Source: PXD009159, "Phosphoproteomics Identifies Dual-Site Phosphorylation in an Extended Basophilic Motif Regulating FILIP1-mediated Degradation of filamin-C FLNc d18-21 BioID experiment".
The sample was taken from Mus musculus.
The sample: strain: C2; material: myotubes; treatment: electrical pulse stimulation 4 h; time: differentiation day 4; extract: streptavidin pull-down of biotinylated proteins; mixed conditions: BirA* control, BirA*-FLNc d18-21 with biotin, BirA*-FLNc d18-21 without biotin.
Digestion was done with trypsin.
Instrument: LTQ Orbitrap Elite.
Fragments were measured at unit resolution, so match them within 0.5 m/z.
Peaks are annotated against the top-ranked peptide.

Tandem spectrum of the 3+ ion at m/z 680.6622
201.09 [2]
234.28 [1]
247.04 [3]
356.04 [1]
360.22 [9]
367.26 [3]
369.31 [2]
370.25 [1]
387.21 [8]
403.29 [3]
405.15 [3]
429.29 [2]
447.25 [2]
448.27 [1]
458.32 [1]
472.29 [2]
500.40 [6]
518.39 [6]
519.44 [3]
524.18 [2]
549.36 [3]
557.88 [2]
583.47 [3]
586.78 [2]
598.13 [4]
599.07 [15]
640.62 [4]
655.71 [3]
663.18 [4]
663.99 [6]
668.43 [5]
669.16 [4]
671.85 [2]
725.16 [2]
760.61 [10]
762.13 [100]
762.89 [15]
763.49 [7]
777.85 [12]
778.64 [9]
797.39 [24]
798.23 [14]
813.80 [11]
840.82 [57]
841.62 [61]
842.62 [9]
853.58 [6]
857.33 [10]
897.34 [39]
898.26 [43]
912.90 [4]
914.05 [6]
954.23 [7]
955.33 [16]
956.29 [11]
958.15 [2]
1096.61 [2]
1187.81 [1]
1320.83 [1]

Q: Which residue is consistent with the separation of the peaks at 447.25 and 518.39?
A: The residue matching the gap of 71.14 is alanine (A), residue mass 71.04.

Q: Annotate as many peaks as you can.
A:
* 247.04 = b2
* 360.22 = b3
* 387.21 = y3-H2O
* 405.15 = y3
* 447.25 = b4
* 518.39 = b5
* 599.07 = y16^3
* 655.71 = y11^2
* 762.13 = y13^2
* 797.39 = y14^2
* 840.82 = y15^2
* 897.34 = y16^2
* 955.33 = y17^2
* 1096.61 = y9

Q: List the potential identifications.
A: {"MDISAPDVDVHGPDWHLK[Label:13C(6)15N(2)]": 0.99}

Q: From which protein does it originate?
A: AHNAK nucleoprotein (Ahnak, E9Q616), residues 3948 to 3965.

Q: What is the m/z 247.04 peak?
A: The signal at m/z 247.04 is annotated b2: the first 2 residues (MD), charge 1+.

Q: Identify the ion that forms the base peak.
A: The ion at m/z 762.13 is y13^2, corresponding to the last 13 residues (PDVDVHGPDWHLK), charge 2+.

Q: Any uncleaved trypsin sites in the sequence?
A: No, none.